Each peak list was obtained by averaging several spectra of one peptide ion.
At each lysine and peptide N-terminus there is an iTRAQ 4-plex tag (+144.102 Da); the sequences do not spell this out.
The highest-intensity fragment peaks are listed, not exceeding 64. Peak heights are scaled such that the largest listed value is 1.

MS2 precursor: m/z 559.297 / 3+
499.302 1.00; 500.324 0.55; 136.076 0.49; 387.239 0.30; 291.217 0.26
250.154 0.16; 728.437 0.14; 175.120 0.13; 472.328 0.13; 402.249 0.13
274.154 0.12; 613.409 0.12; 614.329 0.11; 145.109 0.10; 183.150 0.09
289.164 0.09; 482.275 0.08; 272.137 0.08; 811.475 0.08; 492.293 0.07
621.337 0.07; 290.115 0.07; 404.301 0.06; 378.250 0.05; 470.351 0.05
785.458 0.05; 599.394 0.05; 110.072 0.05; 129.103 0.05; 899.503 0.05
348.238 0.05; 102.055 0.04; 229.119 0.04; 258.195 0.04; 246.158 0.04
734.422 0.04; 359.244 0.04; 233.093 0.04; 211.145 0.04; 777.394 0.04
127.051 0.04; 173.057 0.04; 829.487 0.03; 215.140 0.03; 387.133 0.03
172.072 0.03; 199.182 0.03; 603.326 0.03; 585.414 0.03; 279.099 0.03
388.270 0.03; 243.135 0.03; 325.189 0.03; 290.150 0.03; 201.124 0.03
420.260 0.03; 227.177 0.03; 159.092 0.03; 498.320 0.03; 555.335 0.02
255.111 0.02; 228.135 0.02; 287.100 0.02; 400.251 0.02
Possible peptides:
- ELLIDGNYDPINR (0.99)
Mods: only the fixed ones
Matched intensity: 76%
Stretches of unproven order: none
Ion assignments: 175.120: y1 | 289.164: y2 | 402.249: y3 | 499.302: y4 | 250.154: y4²⁺ | 614.329: y5 | 777.394: y6 | 274.154: b1 | 387.239: b2 | 500.324: b3 | 613.409: b4 | 728.437: b5 | 785.458: b6 | 899.503: b7 | 272.137: y2-NH3 | 482.275: y4-NH3 | 246.158: a1 | 359.244: a2 | 472.328: a3 | 585.414: a4 | 172.072: int GN | 173.057: int DG | 183.150: int PI-CO | 199.182: int LL-CO | 201.124: int ID-CO | 211.145: int PI | 227.177: int LL | 228.135: int IN | 229.119: int ID | 279.099: int YD | 287.100: int DGN | 325.189: int PIN | 102.055: immonium E | 136.076: immonium Y | 145.109: whole tag

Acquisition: The origin of the sample is Plasmodium falciparum. Fragmented by HCD.